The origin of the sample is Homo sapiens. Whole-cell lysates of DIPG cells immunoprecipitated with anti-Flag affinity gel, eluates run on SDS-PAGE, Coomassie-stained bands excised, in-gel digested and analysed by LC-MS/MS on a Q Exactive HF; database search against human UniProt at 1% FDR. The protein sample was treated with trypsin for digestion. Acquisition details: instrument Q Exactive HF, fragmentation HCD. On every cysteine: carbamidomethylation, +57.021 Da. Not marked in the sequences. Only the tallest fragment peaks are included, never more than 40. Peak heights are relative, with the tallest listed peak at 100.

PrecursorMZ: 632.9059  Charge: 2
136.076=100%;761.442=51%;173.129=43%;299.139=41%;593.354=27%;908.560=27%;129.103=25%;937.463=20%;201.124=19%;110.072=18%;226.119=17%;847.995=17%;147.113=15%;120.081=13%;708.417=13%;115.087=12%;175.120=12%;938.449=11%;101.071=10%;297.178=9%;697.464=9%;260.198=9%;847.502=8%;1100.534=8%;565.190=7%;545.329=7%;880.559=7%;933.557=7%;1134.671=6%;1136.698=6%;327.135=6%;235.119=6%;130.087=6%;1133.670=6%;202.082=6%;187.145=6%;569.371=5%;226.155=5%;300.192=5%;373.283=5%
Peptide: KPTLQPVLQLK
Estimated confidence: 0.90
Runners-up: none in contention
Mods: none | Formula: C59H105N15O15 | Monoisotopic mass: 1263.7915 Da | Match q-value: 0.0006 | Protein match: Histone-lysine N-methyltransferase 2B (KMT2B, Q9UMN6) | Location: 1126-1136 | Protein's organism: Homo sapiens
Labelled peaks: 101.071 imm Q; 129.103 y1-H2O; 130.087 y1-NH3; 147.113 y1; 226.155 b2; 260.198 y2; 697.464 y6; 1136.698 y10